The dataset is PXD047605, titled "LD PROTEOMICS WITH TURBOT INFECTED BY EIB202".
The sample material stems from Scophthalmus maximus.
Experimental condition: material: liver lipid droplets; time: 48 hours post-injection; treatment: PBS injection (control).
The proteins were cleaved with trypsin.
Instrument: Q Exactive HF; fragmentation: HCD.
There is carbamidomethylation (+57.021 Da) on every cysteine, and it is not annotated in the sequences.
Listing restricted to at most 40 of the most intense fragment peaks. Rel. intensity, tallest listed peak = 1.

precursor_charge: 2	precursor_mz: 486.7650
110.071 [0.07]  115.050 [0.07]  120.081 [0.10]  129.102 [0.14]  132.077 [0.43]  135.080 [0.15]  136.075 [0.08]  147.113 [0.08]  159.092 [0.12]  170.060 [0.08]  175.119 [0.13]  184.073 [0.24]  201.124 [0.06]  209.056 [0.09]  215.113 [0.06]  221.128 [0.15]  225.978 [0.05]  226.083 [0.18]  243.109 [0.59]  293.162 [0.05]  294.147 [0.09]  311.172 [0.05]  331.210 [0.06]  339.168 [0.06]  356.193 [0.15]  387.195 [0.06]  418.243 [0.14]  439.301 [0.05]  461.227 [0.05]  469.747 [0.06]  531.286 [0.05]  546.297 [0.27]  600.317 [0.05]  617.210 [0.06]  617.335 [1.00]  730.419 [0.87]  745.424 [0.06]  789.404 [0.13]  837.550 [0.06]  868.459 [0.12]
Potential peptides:
1. NQIAQSGVR (99%)
Chemical formula: C39H69N15O14; Monoisotopic mass: 971.5148 Da; Error: +0.6 ppm; Bond coverage: 6 of 8
Ions assigned: 175.119: y1; 331.210: y3; 418.243: y4; 546.297: y5; 617.335: y6; 730.419: y7; 243.109: b2; 356.193: b3; 600.317: y6-NH3; 226.083: b2-NH3; 339.168: b3-NH3; 215.113: a2